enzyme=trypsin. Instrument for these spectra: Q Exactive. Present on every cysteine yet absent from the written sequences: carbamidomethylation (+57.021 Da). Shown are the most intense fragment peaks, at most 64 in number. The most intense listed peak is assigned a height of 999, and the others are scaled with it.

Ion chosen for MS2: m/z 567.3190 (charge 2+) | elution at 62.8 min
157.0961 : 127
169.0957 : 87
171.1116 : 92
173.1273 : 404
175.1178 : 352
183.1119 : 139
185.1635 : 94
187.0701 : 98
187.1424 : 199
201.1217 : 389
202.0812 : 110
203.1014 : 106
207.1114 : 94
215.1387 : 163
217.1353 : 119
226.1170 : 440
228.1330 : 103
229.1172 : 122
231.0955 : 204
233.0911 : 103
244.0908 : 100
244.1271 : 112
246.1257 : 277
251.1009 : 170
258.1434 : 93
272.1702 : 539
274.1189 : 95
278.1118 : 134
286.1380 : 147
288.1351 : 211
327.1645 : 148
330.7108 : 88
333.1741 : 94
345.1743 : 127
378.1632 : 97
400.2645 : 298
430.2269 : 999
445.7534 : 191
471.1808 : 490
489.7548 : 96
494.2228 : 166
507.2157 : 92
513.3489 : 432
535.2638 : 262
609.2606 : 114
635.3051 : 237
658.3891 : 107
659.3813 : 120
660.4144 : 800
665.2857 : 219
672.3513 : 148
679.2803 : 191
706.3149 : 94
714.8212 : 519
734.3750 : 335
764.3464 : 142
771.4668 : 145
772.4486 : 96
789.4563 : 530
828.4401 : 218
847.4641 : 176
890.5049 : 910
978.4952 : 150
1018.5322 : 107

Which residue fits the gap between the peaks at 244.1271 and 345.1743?
That is a gap of 101.0472, so it matches threonine (T) (residue mass 101.0477).

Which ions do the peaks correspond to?
* 175.1178 = y1 +R
* 272.1702 = y2 +P
* 400.2645 = y3 +K
* 513.3489 = y4 +L
* 660.4144 = y5 +F
* 330.7108 = y5^2
* 789.4563 = y6 +E
* 890.5049 = y7 +T
* 445.7534 = y7^2
* 244.1271 = b3 +GSV
* 345.1743 = b4 +T
* 226.1170 = b3-H2O
* 327.1645 = b4-H2O
* 378.1632 = internal TEF

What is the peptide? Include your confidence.
  GSVTEFLKPR - 99%

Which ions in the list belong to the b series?
b3 and b4.

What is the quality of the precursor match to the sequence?
theoretical_mz=567.3193; error=-0.5 ppm.